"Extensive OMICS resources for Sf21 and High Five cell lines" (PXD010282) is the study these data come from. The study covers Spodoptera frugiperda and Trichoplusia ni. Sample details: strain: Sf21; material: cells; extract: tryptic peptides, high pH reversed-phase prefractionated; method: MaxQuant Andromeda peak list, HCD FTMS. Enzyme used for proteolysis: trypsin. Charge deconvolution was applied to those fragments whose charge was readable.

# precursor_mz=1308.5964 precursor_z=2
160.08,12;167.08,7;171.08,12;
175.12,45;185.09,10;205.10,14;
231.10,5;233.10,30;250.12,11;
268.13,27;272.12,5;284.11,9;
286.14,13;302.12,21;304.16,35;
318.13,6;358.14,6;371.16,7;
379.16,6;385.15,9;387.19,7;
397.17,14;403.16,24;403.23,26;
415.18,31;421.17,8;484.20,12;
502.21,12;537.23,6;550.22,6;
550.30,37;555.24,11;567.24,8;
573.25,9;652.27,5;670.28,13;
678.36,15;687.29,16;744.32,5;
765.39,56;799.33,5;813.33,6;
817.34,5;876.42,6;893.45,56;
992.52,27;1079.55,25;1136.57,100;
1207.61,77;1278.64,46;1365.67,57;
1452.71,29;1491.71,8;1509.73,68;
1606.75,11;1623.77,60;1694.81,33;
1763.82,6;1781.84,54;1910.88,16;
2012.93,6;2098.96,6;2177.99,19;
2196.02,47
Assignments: 175.12 -> y1 | 304.16 -> y2 | 403.23 -> y3 | 550.30 -> y4 | 678.36 -> y5 | 765.39 -> y6 | 893.45 -> y7 | 992.52 -> y8 | 1079.55 -> y9 | 1136.57 -> y10 | 1207.61 -> y11 | 1278.64 -> y12 | 1365.67 -> y13 | 1452.71 -> y14 | 1509.73 -> y15 | 1623.77 -> y16 | 1694.81 -> y17 | 1781.84 -> y18 | 1910.88 -> y19 | 2098.96 -> y21 | 2196.02 -> y22 | 233.10 -> b2 | 421.17 -> b4 | 876.42 -> y7-NH3 | 1491.71 -> y15-H2O | 1606.75 -> y16-NH3 | 1763.82 -> y18-H2O | 2177.99 -> y22-H2O | 302.12 -> b3-H2O | 403.16 -> b4-H2O | 817.34 -> b8-H2O | 205.10 -> a2 | 167.08 -> internal PS-H2O | 185.09 -> internal PS | 231.10 -> internal TE | 268.13 -> internal STP-H2O | 286.14 -> internal STP | 318.13 -> internal STE | 387.19 -> internal TSTP | 415.18 -> internal PSTE | 502.21 -> internal PSTES | 573.25 -> internal PSTESA
Leading candidate: MTSTPSTESANGSSAAGSVQSQFVER (prob. 99%)
Precursor error: +0.5 ppm
Intensity explained: 86%
Bond coverage: 22 of 25
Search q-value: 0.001
Stretches of unproven order: M1-T2, S3-T4, S6-T7